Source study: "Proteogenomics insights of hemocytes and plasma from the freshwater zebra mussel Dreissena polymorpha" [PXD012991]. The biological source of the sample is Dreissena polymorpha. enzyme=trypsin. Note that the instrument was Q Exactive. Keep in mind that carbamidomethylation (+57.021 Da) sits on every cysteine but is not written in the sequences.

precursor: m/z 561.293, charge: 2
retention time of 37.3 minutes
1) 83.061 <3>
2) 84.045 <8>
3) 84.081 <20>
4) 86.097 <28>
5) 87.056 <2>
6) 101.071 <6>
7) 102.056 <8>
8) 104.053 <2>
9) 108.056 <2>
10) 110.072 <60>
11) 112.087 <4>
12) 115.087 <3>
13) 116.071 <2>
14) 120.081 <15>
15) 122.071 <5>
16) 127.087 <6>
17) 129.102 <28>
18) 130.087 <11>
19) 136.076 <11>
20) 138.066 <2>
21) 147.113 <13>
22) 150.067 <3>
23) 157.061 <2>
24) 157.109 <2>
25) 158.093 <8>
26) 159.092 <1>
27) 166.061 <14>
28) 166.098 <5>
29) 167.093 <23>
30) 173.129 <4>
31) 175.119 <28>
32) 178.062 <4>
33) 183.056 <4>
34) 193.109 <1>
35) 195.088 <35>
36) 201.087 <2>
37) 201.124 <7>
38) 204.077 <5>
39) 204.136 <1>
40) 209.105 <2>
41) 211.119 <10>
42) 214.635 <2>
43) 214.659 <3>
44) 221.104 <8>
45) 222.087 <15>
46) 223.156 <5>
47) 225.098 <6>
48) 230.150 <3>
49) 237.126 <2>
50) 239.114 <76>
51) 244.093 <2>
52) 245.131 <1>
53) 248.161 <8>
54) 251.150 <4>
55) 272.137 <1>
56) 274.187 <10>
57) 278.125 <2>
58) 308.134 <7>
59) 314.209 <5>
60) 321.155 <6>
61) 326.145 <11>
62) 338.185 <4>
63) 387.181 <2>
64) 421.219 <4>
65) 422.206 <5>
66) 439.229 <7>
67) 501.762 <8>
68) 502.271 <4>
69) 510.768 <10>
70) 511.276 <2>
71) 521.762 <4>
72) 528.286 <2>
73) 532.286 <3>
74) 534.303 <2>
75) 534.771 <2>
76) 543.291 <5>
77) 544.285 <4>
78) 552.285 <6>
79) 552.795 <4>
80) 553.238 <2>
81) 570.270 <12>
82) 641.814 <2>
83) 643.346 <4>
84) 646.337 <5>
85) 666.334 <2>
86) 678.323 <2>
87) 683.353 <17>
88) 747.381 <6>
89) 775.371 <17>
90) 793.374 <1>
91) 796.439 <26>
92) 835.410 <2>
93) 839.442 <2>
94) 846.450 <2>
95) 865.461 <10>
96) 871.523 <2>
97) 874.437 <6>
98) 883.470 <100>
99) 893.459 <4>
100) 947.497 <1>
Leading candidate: THSLLMTYR, very high
Calculated monoisotopic mass: 1120.5699 Da
Backbone bonds with an ion: 8 of 8
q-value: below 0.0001
Protein: Integrin beta (DPMN_058430, A0A9D4C1R3)
Position in protein: 109-117
Species: Dreissena polymorpha
Residues whose order the peaks leave open: none
Fragment assignments: 86.097 = immonium L/I, 104.053 = immonium M, 110.072 = immonium H, 112.087 = immonium R-NH3, 136.076 = immonium Y, 157.109 = y1-H2O, 158.093 = y1-NH3, 173.129 = internal SL-CO, 175.119 = y1, 201.124 = internal SL, 211.119 = a2, 221.104 = b2-H2O, 225.098 = internal HS, 239.114 = b2, 245.131 = internal LM, 308.134 = b3-H2O, 314.209 = internal SLL, 321.155 = y2-NH3, 326.145 = b3, 338.185 = y2, 421.219 = b4-H2O, 422.206 = y3-NH3, 439.229 = b4, 501.762 = y8-H2O++, 510.768 = y8++, 534.303 = b5-H2O, 552.285 = parent-H2O++, 553.238 = y4-NH3, 570.270 = y4, 666.334 = y5-NH3, 683.353 = b6, 796.439 = y6, 865.461 = y7-H2O, 883.470 = y7